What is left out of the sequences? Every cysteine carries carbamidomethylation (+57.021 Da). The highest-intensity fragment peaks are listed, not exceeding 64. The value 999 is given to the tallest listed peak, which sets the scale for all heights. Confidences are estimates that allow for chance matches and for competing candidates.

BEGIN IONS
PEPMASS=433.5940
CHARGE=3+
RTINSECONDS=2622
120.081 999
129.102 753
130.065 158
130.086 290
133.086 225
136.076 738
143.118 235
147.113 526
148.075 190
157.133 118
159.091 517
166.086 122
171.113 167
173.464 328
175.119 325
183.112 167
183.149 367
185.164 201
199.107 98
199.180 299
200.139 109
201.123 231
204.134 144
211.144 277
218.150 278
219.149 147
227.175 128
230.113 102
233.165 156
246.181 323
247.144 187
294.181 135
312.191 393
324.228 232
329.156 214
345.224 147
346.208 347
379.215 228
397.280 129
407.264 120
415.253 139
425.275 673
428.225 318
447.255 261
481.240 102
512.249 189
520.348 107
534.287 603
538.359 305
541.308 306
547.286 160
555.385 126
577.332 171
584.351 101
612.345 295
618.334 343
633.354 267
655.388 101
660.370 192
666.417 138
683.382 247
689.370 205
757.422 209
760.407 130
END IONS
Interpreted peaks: 129.102 -> y1-H2O, 425.275 -> b4, 534.287 -> y6, 147.113 -> y1, 312.191 -> b3, 346.208 -> y4, 538.359 -> b5, 130.086 -> y1-NH3, 218.150 -> y2, 633.354 -> y7, 447.255 -> y5, 324.228 -> int(PLL), 201.123 -> y2-NH3, 171.113 -> a2, 666.417 -> b6, 294.181 -> b3-H2O, 397.280 -> a4, 407.264 -> b4-H2O, 200.139 -> y2-H2O, 520.348 -> b5-H2O, 230.113 -> int(TGA), 199.107 -> b2
Call: TPLLIQVSTGAAK
Reliability: 99%
Precursor mass error: -0.3 ppm
Intensity explained: 38%
Bond coverage: 10 of 12
Precursor neutral mass: 1297.760 Da
Residues whose order the peaks leave open: T1-P2, G10-A11

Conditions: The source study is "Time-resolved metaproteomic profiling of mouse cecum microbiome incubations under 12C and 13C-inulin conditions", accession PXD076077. For digestion, trypsin was used. MS2 spectra: HCD, acquired on Orbitrap Fusion.